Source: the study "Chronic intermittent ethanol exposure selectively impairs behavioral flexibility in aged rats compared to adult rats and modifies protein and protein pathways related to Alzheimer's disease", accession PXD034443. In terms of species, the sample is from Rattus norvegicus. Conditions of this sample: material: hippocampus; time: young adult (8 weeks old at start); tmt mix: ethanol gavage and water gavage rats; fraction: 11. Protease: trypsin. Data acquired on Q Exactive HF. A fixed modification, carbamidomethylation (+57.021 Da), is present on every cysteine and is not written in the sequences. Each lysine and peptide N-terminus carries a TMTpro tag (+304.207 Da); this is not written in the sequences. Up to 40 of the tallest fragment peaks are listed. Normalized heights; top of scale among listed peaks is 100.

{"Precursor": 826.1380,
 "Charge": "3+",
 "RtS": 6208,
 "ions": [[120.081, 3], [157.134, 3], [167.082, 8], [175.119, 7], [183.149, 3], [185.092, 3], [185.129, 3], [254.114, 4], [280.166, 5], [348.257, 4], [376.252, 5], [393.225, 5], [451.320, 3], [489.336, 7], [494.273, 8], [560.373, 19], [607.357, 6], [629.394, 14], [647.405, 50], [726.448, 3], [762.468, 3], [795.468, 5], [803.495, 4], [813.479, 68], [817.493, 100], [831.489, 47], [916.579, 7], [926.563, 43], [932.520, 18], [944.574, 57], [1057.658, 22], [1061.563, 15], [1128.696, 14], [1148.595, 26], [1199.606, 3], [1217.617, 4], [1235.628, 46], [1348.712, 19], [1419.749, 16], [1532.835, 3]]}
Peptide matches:
#1 ALASPSLIALSSEDPILTAFR (0.99)
Monoisotopic mass: 2475.3909 Da
Protein: Transient receptor potential cation channel subfamily C member 5 (Trpc5, Q8VD38)
Protein's organism: Rattus norvegicus
Precursor neutral mass: 2475.392 Da
Labelled peaks: 175.119 (y1), 393.225 (y3), 494.273 (y4), 607.357 (y5), 817.493 (y7), 932.520 (y8), 1061.563 (y9), 1148.595 (y10), 1235.628 (y11), 1348.712 (y12), 1419.749 (y13), 1532.835 (y14), 376.252 (b1), 489.336 (b2), 560.373 (b3), 647.405 (b4), 831.489 (b6), 944.574 (b7), 1057.658 (b8), 1128.696 (b9), 1217.617 (y11-H2O), 629.394 (b4-H2O), 726.448 (b5-H2O), 813.479 (b6-H2O), 926.563 (b7-H2O), 348.257 (a1), 803.495 (a6), 916.579 (a7), 157.134 (internal-LA-CO), 167.082 (internal-SP-H2O), 185.092 (internal-SP), 185.129 (internal-LA), 120.081 (immonium F)